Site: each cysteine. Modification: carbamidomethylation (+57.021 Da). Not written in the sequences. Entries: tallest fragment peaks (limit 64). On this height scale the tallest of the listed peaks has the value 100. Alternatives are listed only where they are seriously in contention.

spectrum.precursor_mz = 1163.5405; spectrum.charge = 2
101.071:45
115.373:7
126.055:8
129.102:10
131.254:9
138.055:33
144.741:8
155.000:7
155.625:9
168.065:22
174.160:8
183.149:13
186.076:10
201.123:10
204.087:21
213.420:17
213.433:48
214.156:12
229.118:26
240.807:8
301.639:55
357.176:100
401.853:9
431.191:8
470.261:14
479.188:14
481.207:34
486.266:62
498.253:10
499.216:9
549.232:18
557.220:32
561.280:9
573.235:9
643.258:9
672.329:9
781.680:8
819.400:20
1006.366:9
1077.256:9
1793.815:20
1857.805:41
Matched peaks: 101.071 = imm Q, 129.102 = y1-H2O, 201.123 = a2, 229.118 = b2, 357.176 = b3, 431.191 = internal-FGEP, 470.261 = b4, 486.266 = y4, 498.253 = internal-PLTDA, 672.329 = y6, 819.400 = y7
Possible sequences:
- VEQLPLTDAM(+15.99)FMDFGEPNQK 0.45
- VEQLPLTDAMFM(+15.99)DFGEPNQK 0.45
Localization is not certain.
Observed mass: 2325.066 Da

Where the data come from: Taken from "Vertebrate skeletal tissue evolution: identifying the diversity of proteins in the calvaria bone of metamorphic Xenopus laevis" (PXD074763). Taxonomy: Xenopus laevis. The sample: material: calvaria bone (frontoparietal); time: stage NF60 (metamorphic tadpole). Proteolysis was carried out with trypsin. The experiment used Q Exactive HF-X as its mass spectrometer. Processing: isotope clusters collapsed and converted to charge 1; other peaks left as measured.